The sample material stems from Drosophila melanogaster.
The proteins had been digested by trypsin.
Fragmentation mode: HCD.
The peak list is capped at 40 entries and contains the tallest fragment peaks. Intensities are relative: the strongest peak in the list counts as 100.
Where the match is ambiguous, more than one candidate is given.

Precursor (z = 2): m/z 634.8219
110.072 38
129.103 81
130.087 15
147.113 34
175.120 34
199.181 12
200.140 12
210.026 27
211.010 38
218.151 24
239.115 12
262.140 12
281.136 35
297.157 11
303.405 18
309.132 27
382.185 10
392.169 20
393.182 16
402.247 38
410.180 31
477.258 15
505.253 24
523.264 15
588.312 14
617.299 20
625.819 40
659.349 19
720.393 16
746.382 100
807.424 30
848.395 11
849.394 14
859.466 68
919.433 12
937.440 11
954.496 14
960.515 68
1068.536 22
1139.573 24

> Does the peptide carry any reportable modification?
The answer is no.

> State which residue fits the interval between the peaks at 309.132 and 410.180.
Observed difference: 101.048. Matching residue: threonine (T). Residue mass: 101.048.

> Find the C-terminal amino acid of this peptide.
Arginine (R)

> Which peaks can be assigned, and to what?
y1 175.12, y3 402.25, y5 588.31, y6 659.35, y7 746.38, y8 859.47, y9 960.52, b4 309.13, b5 410.18, b6 523.26, b5-18 392.17, b6-18 505.25, b10-18 849.39, a4 281.14, a5 382.19, precursor-18^2 625.82, HT internal 239.12, Imm-H 110.07

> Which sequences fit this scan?
GGGHTISAADVQR [0.99]

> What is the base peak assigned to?
The signal at m/z 746.382 corresponds to y7, namely the last 7 residues (SAADVQR), charge 1+.

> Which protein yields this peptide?
D.melanogaster coding region cloned by GAL4 enhancer trap line (Chchd3, Q24269), residues 93 to 105.

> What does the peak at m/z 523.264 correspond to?
The peak at m/z 523.264 belongs to b6, i.e. the first 6 residues (GGGHTI), charge 1+.

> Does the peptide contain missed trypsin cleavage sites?
None present.